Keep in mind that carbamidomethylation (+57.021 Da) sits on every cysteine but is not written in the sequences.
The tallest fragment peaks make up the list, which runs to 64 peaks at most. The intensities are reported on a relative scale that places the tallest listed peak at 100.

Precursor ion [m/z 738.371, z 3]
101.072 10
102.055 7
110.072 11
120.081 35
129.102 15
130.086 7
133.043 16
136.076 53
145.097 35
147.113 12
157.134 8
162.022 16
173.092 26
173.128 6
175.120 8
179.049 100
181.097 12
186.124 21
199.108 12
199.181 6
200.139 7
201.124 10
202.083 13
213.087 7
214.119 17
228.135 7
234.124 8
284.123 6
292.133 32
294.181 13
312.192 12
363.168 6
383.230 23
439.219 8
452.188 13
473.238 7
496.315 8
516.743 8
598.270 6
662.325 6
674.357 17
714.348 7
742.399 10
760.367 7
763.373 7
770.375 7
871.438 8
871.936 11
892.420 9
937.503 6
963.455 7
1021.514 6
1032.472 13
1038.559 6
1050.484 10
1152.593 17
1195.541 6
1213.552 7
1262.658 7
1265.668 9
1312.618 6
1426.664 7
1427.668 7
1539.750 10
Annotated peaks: y1 +C (179.049), y2 +L (292.133), y3 +A (363.168), y6 +PTI (674.357), b4 (452.188), b6 +PL (662.325), b7 +T (763.373), b8 +E (892.420), b9 +A (963.455), b10 +S (1050.484), b11 +Y (1213.552), b12 +V (1312.618), b13 +N (1426.664), b14 +I (1539.750), b14++ (770.375), b10-H2O (1032.472), b10-H2O++ (516.743), b11-H2O (1195.541), b11-H2O++ (598.270), int(PT-H2O) (181.097), int(VN-CO) (186.124), int(PT) (199.108), int(NI-CO) (200.139), int(VN) (214.119), int(NI) (228.135), int(PLT-H2O) (294.181), int(PLT) (312.192), int(PTIA) (383.230), int(PTIAL) (496.315), Q immonium (101.072), E immonium (102.055), H immonium (110.072), C(cam) immonium (133.043), Y immonium (136.076), b13 isotope (1427.668)
Top hit: ADHQPLTEASYVNIPTIALC - possible, 50%; alternatively ADHQPLTEASYVNLPTIALC - possible, 50%
Mass alone cannot separate the I and L versions.
Precursor neutral mass: 2212.091 Da

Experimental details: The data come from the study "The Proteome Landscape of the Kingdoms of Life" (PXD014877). Peptides were generated by digestion with trypsin. Recorded with HCD fragmentation (instrument: Q Exactive).